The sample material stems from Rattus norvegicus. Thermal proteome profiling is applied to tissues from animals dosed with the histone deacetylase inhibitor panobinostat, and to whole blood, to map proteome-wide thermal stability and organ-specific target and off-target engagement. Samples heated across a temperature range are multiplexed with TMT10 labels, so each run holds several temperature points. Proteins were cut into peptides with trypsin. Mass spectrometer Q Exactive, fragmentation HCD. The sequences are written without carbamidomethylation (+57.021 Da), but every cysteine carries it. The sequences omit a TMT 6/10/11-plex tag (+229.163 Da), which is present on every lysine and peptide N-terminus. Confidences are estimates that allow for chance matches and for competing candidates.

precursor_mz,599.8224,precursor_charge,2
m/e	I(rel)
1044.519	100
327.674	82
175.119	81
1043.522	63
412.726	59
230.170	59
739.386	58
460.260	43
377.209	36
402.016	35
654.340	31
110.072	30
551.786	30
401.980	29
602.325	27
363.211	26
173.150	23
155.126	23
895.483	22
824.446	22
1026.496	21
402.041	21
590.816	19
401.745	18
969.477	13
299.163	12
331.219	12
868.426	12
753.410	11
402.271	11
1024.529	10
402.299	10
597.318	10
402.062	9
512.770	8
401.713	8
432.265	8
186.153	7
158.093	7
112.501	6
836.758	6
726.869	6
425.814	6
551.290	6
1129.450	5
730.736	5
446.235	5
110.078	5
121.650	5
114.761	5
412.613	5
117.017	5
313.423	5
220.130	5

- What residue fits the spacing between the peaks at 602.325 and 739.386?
  Peak-to-peak difference 137.061; matches histidine (H), residue mass 137.059.

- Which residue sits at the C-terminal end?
  The residue is arginine (R).

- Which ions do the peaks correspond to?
  - b4^2, 327.674
- y1, 175.119
- b6^2, 412.726
- tag ion, 230.170
- y7, 739.386
- b2, 460.260
- b5^2, 377.209
- b4, 654.340
- imm(H), 110.072
- y6, 602.325
- b7, 895.483
- b6, 824.446
- precursor-18^2, 590.816
- b1, 331.219
- y8, 868.426
- b5, 753.410
- b8, 1024.529
- b3, 597.318
- b8^2, 512.770
- a2, 432.265
- y1-17, 158.093
- y4, 446.235

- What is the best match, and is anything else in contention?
  TEHGVAAER
Estimated confidence: 99%

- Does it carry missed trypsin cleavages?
  Zero.

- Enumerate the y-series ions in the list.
  y1, y4, y6, y7 and y8.

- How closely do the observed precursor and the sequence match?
  The theoretical m/z is 599.8225, which gives an error of -0.2 ppm.

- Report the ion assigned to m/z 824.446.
  What appears at m/z 824.446 is b6, namely the first 6 residues (TEHGVA), charge 1+.